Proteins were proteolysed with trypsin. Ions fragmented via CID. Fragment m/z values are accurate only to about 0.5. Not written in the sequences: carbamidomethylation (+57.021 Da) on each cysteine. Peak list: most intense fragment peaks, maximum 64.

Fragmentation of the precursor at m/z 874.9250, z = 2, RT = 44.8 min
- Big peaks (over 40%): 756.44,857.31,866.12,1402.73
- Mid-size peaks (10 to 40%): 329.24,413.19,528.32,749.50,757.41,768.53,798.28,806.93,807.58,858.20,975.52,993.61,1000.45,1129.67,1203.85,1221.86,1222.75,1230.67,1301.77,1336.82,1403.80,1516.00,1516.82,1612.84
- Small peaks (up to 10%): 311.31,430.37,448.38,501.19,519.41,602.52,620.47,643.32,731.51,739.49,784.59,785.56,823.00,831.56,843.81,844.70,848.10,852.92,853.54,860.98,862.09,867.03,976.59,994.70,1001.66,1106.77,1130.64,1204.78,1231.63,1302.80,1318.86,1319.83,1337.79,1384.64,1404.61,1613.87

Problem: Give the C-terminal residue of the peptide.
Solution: Arginine [R].

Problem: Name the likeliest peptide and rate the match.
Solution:
* K[+8.0142]PITATEEDLDDNNR[+10.0083] - 99%

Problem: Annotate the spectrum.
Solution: 329.24 b3-H2O; 413.19 y3; 430.37 b4-H2O; 448.38 b4; 519.41 b5; 528.32 y4; 602.52 b6-H2O; 620.47 b6; 643.32 y5; 731.51 b7-H2O; 739.49 y6-NH3; 749.50 b7; 756.44 y6; 757.41 y6 isotope; 806.93 y14^2+; 853.54 y7-H2O; 866.12 parent-H2O^2+; 975.52 b9-H2O; 993.61 b9; 994.70 b9 isotope; 1000.45 y8; 1106.77 b10; 1129.67 y9; 1130.64 y9 isotope; 1203.85 b11-H2O; 1221.86 b11; 1222.75 b11 isotope; 1230.67 y10; 1231.63 y10 isotope; 1301.77 y11; 1302.80 y11 isotope; 1318.86 b12-H2O; 1336.82 b12; 1337.79 b12 isotope; 1384.64 y12-H2O; 1402.73 y12; 1403.80 y12 isotope; 1516.00 y13; 1516.82 y13 isotope; 1612.84 y14; 1613.87 y14 isotope

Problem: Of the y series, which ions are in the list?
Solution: y3, y4, y5, y6, y8, y9, y10, y11, y12, y13 and y14.

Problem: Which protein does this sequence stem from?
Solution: Ribosomal RNA small subunit methyltransferase H (rsmH, A6QG79), residues 284 to 298.